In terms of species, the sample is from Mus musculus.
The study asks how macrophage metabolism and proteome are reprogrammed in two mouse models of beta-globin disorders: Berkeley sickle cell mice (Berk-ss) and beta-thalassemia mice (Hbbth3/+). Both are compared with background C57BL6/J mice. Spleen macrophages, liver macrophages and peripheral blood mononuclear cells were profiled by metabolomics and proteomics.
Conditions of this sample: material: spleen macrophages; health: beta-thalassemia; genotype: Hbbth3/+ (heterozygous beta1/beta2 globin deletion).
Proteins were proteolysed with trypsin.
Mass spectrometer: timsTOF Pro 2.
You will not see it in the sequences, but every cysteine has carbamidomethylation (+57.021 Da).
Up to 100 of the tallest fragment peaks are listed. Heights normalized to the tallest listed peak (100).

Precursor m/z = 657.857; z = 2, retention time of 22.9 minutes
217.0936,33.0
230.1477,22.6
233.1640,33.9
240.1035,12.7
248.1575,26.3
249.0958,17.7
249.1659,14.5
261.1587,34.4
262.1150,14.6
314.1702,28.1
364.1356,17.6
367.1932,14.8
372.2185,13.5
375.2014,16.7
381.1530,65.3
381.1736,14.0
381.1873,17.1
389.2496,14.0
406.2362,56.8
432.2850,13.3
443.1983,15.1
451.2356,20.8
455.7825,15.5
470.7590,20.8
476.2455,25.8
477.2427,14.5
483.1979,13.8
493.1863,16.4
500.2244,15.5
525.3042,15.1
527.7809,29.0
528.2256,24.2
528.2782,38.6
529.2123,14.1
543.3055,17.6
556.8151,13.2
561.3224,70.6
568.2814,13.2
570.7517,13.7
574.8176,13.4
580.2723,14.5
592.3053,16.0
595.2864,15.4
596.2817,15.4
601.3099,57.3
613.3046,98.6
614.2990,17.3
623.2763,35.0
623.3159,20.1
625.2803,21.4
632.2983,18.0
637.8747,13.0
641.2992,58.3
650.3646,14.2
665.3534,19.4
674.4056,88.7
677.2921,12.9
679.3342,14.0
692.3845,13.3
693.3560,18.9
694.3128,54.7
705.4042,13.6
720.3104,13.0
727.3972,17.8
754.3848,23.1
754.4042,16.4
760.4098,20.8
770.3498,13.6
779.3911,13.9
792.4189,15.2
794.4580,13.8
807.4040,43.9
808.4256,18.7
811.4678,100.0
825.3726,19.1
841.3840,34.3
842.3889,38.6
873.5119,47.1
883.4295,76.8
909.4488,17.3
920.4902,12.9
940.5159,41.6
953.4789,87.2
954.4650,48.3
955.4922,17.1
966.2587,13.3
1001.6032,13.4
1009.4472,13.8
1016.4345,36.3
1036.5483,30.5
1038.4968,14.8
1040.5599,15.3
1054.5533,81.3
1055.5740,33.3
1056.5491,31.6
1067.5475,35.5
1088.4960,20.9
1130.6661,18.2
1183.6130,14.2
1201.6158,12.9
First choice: LFNEHIEALTK (confident, 99%)
Elemental formula: C60H95N15O18 | Intensity explained: 45% | Bond coverage: 9 of 10 | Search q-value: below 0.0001 | Source protein: Transcription elongation regulator 1 (Tcerg1, Q8CGF7) | Position in protein: 947-957 | Species: Mus musculus | Precursor neutral mass: 1313.699 Da | Order taken from the database: T10-K11
Peak labels: [(811.4678, "y7"), (613.3046, "a5"), (674.4056, "y6"), (1054.5533, "y9"), (883.4295, "b7"), (561.3224, "y5"), (381.1530, "internal-NEH"), (641.2992, "b5"), (601.3099, "y10++"), (406.2362, "y7++"), (954.4650, "b8"), (940.5159, "y8"), (1067.5475, "b9"), (261.1587, "b2"), (233.1640, "a2"), (1036.5483, "y9-H2O"), (527.7809, "y9++"), (314.1702, "internal-IEA"), (248.1575, "y2"), (754.3848, "b6"), (230.1477, "y2-H2O"), (470.7590, "y8++"), (543.3055, "y5-H2O"), (375.2014, "b3"), (592.3053, "y10-H2O++"), (1183.6130, "y10-H2O"), (432.2850, "y4"), (1201.6158, "y10")]